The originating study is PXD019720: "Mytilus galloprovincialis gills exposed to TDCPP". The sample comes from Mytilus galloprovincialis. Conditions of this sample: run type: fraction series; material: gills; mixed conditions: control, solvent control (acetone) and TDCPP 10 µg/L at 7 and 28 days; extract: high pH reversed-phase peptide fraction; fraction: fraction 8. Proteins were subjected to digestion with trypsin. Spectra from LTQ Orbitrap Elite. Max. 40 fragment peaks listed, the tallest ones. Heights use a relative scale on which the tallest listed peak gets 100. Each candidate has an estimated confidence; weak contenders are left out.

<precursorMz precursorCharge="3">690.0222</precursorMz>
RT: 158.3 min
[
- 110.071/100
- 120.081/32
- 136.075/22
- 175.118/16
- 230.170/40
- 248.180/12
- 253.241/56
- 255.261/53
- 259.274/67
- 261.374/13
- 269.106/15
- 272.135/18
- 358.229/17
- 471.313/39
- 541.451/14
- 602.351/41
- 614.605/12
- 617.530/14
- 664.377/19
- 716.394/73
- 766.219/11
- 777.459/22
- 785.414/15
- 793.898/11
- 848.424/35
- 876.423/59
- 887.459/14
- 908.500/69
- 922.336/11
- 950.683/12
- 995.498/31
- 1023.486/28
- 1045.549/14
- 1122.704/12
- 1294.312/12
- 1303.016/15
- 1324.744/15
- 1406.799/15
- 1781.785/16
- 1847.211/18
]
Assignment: (tmt)-QLMNC(cam)FHMIVLYNR, firm
Modifications: a TMT 6/10/11-plex tag on the N-terminus and carbamidomethylation on C5; Formula: C89[13C]4H147N24[15N]O22S3; Calculated mass: 2067.0419 Da; Intensity explained: 62%; Backbone bonds with an ion: 10 of 13; Protein's organism: Mytilus galloprovincialis; Observed mass: 2067.045 Da
Fragment matches: y1 175.118; y5 664.377; y6 777.459; y7 908.500; y8 1045.549; b1 358.229; b2 471.313; b3 602.351; b4 716.394; b5 876.423; b6 1023.486; y2-NH3 272.135; a5 848.424; a6 995.498; int. HM 269.106; immonium H 110.071; immonium F 120.081; immonium Y 136.075; intact tag 230.170